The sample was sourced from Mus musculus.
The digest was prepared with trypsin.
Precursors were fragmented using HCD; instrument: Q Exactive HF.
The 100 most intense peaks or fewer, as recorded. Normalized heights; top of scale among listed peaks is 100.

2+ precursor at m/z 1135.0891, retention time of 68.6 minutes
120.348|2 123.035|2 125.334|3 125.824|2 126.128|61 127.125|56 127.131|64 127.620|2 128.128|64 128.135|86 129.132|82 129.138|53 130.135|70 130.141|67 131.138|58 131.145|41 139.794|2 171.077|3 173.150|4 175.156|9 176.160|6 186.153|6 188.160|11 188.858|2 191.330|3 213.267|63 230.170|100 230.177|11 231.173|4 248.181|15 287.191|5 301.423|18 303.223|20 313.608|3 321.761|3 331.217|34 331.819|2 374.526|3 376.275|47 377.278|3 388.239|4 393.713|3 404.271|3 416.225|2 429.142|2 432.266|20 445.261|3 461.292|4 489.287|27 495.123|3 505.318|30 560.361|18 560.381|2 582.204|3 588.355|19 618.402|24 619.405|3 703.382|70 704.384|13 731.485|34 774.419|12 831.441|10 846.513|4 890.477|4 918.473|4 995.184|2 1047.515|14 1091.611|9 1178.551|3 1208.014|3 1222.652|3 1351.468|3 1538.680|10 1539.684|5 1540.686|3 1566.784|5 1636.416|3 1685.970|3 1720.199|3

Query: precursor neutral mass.
2268.164 Da, from (m/z − 1.00728) × 2.

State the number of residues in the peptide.
Its length is 18 residues.

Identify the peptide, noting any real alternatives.
  [TMT6plex]-TTGVDAGSEMGSTDILEK[TMT6plex]: 0.99

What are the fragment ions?
126.128 reporter ion; 127.125 reporter ion; 127.131 reporter ion; 128.128 reporter ion; 128.135 reporter ion; 129.132 reporter ion; 129.138 reporter ion; 130.135 reporter ion; 130.141 reporter ion; 131.138 reporter ion; 131.145 reporter ion; 230.170 cleaved tag; 231.173 cleaved tag M+1; 303.223 a1; 331.217 b1; 376.275 y1; 377.278 y1 M+1; 404.271 a2; 432.266 b2; 461.292 a3; 489.287 b3; 505.318 y2; 560.361 a4; 588.355 b4; 618.402 y3; 619.405 y3 M+1; 703.382 b5; 704.384 b5 M+1; 731.485 y4; 774.419 b6; 831.441 b7; 846.513 y5; 890.477 a8; 918.473 b8; 1047.515 b9; 1091.611 y8; 1178.551 b10; 1222.652 y9; 1538.680 b14; 1539.684 b14 M+1; 1540.686 b14 M+2; 1566.784 y13

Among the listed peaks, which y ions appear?
y1, y2, y3, y4, y5, y8, y9 and y13.